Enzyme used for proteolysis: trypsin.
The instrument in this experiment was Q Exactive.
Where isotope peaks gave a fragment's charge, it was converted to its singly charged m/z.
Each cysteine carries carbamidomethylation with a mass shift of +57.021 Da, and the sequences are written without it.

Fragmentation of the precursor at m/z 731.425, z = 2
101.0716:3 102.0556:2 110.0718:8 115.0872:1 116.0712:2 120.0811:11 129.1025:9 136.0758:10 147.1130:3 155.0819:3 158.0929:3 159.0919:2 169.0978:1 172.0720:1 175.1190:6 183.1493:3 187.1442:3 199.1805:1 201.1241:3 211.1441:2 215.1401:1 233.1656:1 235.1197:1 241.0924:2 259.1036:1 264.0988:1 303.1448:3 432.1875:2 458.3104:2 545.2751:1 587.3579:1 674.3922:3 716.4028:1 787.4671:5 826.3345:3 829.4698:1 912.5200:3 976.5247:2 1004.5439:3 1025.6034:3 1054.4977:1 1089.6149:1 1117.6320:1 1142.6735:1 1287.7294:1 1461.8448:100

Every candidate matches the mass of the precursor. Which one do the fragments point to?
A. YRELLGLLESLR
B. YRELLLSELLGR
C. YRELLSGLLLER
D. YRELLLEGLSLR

B (YRELLLSELLGR).

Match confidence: 0.99
Interpreted peaks:
precursor 1461.84
Imm-Y 136.08
y1 175.12
y7 787.47
y6 674.39
b8 1004.54
y1-17 158.09
b2-17 303.14
b3-17 432.19
Imm-E 102.06
y4 458.31
y5 587.36
b9 1117.63
b4-17 545.28
y10 1142.67
b11 1287.73